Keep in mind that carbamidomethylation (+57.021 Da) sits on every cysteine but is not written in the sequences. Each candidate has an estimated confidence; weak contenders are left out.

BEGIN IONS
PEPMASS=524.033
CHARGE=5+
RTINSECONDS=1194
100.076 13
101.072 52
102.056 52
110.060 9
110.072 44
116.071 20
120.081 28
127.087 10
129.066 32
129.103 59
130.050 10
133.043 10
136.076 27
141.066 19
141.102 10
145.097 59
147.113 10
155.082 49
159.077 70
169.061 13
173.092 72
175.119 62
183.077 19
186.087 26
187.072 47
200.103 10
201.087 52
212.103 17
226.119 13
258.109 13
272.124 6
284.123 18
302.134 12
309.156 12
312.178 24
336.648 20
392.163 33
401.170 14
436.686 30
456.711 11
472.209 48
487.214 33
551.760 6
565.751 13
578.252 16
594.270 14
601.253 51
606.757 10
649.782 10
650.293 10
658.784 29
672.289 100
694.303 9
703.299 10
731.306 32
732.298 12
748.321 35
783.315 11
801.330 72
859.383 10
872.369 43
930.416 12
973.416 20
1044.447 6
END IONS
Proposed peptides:
#1 DAGSRDEKAEAGEAGQATAEAECHR (99%)
Modifications: only the fixed ones; Chemical formula: C101H162N36O44S; Monoisotopic mass: 2615.1266 Da; Matched intensity: 80%; Bond coverage: 17 of 24; Taxon: Homo sapiens; Order taken from the database: D1-A2, G3-E7, E10-A11, G15-Q16
Fragment matches: 672.289 y5, 801.330 y6, 173.092 int. AT, 159.077 a2, 175.119 y1, 145.097 int. AT-28, 102.056 imm E, 201.087 y4^3, 101.072 imm Q, 601.253 y4, 155.082 int. AT-18, 472.209 y3, 187.072 b2, 110.072 imm H, 872.369 y7, 392.163 y6-18^2, 487.214 y8^2, 731.306 b7, 129.066 int. AG, 436.686 y7^2, 658.784 b13^2, 186.087 int. GQ, 312.178 y2, 336.648 y5^2, 973.416 y8, 284.123 int. TAE-18, 578.252 y10-17^2, 401.170 y6^2, 594.270 b12^2, 258.109 int. EAG, 169.061 b2-18, 565.751 b11^2, 930.416 b9, 302.134 int. TAE, 783.315 y6-18, 456.711 b9-18^2, 133.043 imm C(cam), 703.299 a7, 606.757 y11-17^2, 649.782 b13-18^2, 200.103 int. QA, 859.383 b8, 694.303 b14^2, 272.124 int. AEA, 1044.447 y9

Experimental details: This one is from Homo sapiens. The sample: material: peripheral blood mononuclear cells; treatment: untreated control; extract: cytoplasmic proteins; method: LC-MS/MS, Q Exactive. The proteins underwent trypsin digestion. Ions fragmented via HCD.